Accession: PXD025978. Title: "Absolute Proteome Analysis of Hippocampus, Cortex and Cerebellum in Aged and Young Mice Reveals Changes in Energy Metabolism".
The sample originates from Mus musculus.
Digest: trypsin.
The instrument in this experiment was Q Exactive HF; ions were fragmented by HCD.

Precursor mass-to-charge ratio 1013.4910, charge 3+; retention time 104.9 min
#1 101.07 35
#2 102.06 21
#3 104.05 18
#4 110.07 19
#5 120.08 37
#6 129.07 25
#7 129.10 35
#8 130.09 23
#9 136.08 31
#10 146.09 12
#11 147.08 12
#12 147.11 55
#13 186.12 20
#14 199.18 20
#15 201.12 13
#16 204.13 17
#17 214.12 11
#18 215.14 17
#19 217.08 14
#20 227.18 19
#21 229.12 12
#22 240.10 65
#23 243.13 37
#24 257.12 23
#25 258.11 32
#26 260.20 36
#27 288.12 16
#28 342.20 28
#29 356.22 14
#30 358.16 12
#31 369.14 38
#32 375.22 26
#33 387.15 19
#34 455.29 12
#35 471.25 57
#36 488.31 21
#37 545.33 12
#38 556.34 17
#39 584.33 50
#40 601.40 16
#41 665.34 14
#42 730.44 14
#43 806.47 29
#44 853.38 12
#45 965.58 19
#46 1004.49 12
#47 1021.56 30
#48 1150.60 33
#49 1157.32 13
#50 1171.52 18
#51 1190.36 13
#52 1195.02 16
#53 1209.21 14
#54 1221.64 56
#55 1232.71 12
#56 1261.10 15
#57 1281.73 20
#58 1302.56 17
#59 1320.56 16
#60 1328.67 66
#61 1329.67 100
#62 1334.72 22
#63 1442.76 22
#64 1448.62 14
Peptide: EQEMTEVRDAMQQQLAEYQELLDIK
Reliability: 0.99
PTMs: none | Molecular formula: C128H208N34O47S2 | Precursor error: +4.6 ppm | Explained intensity: 50% | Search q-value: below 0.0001 | Protein match: Lamin-B2 (Lmnb2, P21619) | Species: Mus musculus | Measured neutral mass: 3037.451 Da
Fragment ions: 101.07 (imm Q), 102.06 (a1), 104.05 (imm M), 129.10 (y1-H2O), 130.09 (y1-NH3), 136.08 (imm Y), 147.11 (y1), 240.10 (b2-H2O), 258.11 (b2), 260.20 (y2), 342.20 (internal-LLD), 356.22 (internal-ELL), 369.14 (b3-H2O), 375.22 (y3), 387.15 (b3), 455.29 (internal-LLDI), 471.25 (internal-ELLD), 488.31 (y4), 601.40 (y5), 730.44 (y6), 1021.56 (y8), 1150.60 (y9), 1171.52 (b10-H2O), 1221.64 (y10), 1302.56 (b11-H2O), 1320.56 (b11), 1334.72 (y11), 1448.62 (b12)